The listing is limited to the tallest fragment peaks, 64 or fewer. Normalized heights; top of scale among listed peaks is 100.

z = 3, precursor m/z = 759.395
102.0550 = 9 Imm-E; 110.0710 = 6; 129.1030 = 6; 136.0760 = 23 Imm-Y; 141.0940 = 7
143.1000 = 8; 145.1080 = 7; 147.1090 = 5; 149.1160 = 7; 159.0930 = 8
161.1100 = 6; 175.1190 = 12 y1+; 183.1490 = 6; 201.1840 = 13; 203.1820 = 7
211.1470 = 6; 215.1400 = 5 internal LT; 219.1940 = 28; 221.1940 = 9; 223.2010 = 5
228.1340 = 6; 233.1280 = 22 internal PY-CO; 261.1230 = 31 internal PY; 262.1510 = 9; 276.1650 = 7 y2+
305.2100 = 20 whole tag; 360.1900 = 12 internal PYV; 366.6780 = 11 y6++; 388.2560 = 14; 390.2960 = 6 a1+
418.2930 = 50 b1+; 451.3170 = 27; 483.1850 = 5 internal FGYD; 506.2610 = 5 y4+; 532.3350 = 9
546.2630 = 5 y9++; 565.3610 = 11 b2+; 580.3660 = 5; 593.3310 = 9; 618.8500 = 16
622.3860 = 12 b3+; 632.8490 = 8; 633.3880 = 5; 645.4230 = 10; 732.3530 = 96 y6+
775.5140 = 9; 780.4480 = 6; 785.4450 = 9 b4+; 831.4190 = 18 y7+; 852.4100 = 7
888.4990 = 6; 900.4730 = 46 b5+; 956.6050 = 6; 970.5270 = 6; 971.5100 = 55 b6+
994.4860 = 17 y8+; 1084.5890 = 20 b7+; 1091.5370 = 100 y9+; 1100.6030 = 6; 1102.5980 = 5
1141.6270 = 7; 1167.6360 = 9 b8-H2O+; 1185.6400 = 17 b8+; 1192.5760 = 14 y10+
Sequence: [iTRAQ8plex]-LFGYDALTPYVPETETR
Estimated probability: 99%
Modified residues: an iTRAQ 8-plex tag on the N-terminus; Elemental formula: C98[13C]7H158N23[15N]O32; Backbone bonds with an ion: 14 of 16; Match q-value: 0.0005; Source protein: Uncharacterized protein (PTTT1_LOCUS972, A0A8J9SLV8); Position in protein: 155-171; Taxon: Phaeodactylum tricornutum; Stretches of unproven order: P12-E13, T14-E15

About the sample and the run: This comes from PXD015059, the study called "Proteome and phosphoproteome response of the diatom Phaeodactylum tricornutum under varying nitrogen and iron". Organism(s): Phaeodactylum tricornutum. Recorded for this sample: material: cells. Protease: trypsin. Analysis was carried out on LTQ Orbitrap Velos.